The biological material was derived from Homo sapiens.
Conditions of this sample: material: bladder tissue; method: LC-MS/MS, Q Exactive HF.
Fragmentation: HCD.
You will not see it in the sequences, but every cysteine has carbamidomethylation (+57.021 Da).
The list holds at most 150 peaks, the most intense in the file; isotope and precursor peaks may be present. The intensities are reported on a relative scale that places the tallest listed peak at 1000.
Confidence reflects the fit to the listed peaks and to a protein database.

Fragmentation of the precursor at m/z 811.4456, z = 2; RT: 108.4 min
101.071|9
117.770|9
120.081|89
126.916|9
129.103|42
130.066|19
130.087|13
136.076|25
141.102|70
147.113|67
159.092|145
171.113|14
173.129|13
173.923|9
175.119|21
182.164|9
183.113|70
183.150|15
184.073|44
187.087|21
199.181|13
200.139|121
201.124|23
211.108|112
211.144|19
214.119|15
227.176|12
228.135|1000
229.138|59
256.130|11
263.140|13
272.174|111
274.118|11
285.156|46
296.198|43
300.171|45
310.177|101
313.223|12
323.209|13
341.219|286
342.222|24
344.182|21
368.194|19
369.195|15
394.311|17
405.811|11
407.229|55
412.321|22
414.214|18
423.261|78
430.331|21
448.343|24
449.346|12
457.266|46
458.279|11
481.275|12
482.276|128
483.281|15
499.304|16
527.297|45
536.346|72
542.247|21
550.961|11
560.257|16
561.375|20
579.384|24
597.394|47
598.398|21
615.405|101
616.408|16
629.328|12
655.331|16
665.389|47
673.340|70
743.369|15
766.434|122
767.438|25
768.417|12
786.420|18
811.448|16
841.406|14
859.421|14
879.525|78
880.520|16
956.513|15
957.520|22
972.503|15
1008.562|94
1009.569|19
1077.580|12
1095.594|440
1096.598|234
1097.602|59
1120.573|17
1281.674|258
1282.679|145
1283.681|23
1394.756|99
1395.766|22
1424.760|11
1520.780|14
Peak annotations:
147.113: y1+
310.177: y2+
423.261: y3+
536.346: y4+
665.389: y5+
766.434: y6+
879.525: y7+
1008.562: y8+
1095.594: y9+
1281.674: y10+
1394.756: y11+
228.135: b2+
341.219: b3+
527.297: b4+
743.369: b6+
129.103: y1-H2O+
130.087: y1-NH3+
1077.580: y9-H2O+
211.108: b2-NH3+
323.209: b3-H2O+
200.139: a2+
313.223: a3+
499.304: a4+
811.448: precursor++
199.181: int LL-CO
227.176: int LL
272.174: int LW-CO
274.118: int WS
300.171: int LW
344.182: int EIT
414.214: int NLW
457.266: int ITEL
136.076: immonium Y
159.092: immonium W
229.138: b2+ iso1
342.222: b3+ iso1
767.438: y6+ iso1
1009.569: y8+ iso1
1096.598: y9+ iso1
1097.602: y9+ iso2
1282.679: y10+ iso1
1283.681: y10+ iso2
1395.766: y11+ iso1
Best match: INLWSEITELLYK
Certainty: very high
Also possible: n/a
Modifications: none
Backbone bonds with an ion: 11 of 12
Source protein: Leucine-rich PPR motif-containing protein, mitochondrial (LRPPRC, P42704)
Taxon: Homo sapiens
Neutral mass: 1620.877 Da